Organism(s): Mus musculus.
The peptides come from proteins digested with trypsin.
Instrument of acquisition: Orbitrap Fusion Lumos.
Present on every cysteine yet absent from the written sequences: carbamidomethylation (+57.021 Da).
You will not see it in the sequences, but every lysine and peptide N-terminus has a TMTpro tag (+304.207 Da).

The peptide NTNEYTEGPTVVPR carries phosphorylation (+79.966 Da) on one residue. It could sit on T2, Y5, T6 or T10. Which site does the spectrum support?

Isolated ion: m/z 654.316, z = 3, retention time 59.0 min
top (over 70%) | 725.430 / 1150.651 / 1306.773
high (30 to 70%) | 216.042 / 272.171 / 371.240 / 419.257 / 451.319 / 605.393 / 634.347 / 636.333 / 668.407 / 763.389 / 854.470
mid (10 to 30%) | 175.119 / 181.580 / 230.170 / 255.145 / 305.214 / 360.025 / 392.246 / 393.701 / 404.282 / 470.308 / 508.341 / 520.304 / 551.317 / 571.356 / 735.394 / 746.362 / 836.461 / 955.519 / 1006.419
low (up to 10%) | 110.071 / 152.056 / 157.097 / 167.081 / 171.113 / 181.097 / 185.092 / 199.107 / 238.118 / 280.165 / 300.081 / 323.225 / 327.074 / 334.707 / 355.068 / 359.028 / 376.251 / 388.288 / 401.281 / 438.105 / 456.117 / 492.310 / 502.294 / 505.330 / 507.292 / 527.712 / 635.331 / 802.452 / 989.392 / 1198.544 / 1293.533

The fragment evidence, y9 at 955.519 and b5 at 1006.419, agrees with Y5 but not with T6. Judged by b2 at 520.304, b3 at 634.347 and b4 at 763.389, the fit is to Y5 and not to T2. ion(s): y6 at 668.407, y7 at 725.430 and y8 at 854.470 | fits: Y5 | does not fit: T10. The modification is on Y5: NTNEY(ph)TEGPTVVPR.

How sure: near certain
Ions assigned: 171.113 -> PT-CO internal, 175.119 -> y1, 181.097 -> PT-H2O internal, 199.107 -> PT internal, 216.042 -> imm(Y(ph)), 255.145 -> y2-NH3, 272.171 -> y2, 305.214 -> intact tag, 334.707 -> y6 2+, 371.240 -> y3, 419.257 -> b1, 470.308 -> y4, 492.310 -> a2, 502.294 -> b2-H2O, 520.304 -> b2, 571.356 -> y5, 634.347 -> b3, 668.407 -> y6, 725.430 -> y7, 735.394 -> a4, 746.362 -> b4-NH3, 763.389 -> b4, 836.461 -> y8-H2O, 854.470 -> y8, 955.519 -> y9, 989.392 -> b5-NH3, 1006.419 -> b5, 1198.544 -> y10, 1293.533 -> b8